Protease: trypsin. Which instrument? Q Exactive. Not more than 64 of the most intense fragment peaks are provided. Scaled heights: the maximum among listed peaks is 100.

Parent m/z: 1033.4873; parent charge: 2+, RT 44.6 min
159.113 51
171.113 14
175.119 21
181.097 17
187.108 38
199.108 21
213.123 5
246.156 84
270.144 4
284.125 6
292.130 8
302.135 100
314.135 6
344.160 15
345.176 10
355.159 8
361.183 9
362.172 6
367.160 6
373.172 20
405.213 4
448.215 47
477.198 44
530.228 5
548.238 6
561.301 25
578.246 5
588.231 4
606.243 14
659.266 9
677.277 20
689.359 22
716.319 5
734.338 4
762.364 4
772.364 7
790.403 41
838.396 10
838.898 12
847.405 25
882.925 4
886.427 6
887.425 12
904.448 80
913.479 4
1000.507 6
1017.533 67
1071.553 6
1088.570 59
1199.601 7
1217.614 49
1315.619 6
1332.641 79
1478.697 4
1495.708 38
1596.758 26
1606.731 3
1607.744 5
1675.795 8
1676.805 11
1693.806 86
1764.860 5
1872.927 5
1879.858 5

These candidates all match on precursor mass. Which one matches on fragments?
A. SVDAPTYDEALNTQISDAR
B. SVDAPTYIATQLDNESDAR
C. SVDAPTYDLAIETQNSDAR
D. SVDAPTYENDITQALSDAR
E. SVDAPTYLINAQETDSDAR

Option: A; peptide: SVDAPTYDEALNTQISDAR. Series b and y, matched ions: 22 for A, 16 for B, 17 for C, 17 for D and 16 for E.

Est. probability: 99%
Peak identities: a2 (159.113) | int(PT-CO) (171.113) | y1 (175.119) | int(PT-H2O) (181.097) | b2 (187.108) | int(PT) (199.108) | y2 (246.156) | int(APT) (270.144) | b3-H2O (284.125) | b3 (302.135) | y3-NH3 (344.160) | a4 (345.176) | b4-H2O (355.159) | y3 (361.183) | int(PTY) (362.172) | b4 (373.172) | y4 (448.215) | int(PTYD) (477.198) | y5 (561.301) | int(PTYDE) (606.243) | int(PTYDEA) (677.277) | y6 (689.359) | b7-H2O (716.319) | b7 (734.338) | y7 (790.403) | y15-H2O^2 (838.396) | y15-NH3^2 (838.898) | y15^2 (847.405) | y16^2 (882.925) | y8-NH3 (887.425) | y8 (904.448) | y9-NH3 (1000.507) | y9 (1017.533) | y10-NH3 (1071.553) | y10 (1088.570) | y11-H2O (1199.601) | y11 (1217.614) | y12-NH3 (1315.619) | y12 (1332.641) | y13 (1495.708) | y14 (1596.758) | y15-H2O (1675.795) | y15-H2O+i (1676.805) | y15 (1693.806) | y17 (1879.858)